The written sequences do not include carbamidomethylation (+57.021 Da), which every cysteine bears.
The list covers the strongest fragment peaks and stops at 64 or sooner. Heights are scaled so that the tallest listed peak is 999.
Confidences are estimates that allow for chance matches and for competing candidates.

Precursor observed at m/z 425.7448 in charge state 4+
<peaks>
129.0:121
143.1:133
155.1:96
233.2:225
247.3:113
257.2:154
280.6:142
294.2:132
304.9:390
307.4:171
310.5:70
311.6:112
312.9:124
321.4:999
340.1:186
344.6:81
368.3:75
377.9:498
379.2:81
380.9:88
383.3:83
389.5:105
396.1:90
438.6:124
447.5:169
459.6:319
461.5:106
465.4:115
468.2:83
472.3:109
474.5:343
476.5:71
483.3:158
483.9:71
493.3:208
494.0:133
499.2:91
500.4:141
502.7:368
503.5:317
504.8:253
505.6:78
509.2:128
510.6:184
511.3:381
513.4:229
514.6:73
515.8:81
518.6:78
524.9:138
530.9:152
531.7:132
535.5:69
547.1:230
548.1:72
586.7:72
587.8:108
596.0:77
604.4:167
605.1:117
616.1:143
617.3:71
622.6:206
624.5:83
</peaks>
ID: GLKGHDAQGTLSKIFK (confidence 99%)
Chemical formula: C76H126N22O22
Precursor mass error: +4.9 ppm
Explained intensity: 26%
Backbone bonds with an ion: 8 of 15
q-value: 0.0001
Protein match: Myelin basic protein (MBP, P02687)
Residues the ladder does not order: G1-H5, G9-T10, K13-I14, F15-K16
Assigned peaks: 143.1 a2, 247.3 b5^2+, 294.2 y2, 304.9 b6^2+, 368.3 y6^2+, 447.5 y8^2+, 474.5 b10-18^2+, 483.3 b10^2+, 493.3 b5, 511.3 y9^2+, 535.5 y4, 547.1 y10^2+, 604.4 y11^2+ or y5-18, 622.6 y5

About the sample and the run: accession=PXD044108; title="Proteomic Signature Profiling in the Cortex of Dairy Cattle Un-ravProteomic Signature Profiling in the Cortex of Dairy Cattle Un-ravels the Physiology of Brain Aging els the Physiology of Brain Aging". Sample species: Bos taurus. Label-free shotgun proteomics of brain cortex from adult and aged dairy cattle to find proteins that change with aging. Five adult and five aged animals were compared, each run in technical duplicate. Experimental condition: material: brain cortex; health: healthy; treatment: aged (16-24 years). Enzymatic digestion was performed using trypsin. The instrument in this experiment was LTQ Orbitrap; ions were fragmented by CID. Expect fragment mass errors of up to 0.5 m/z.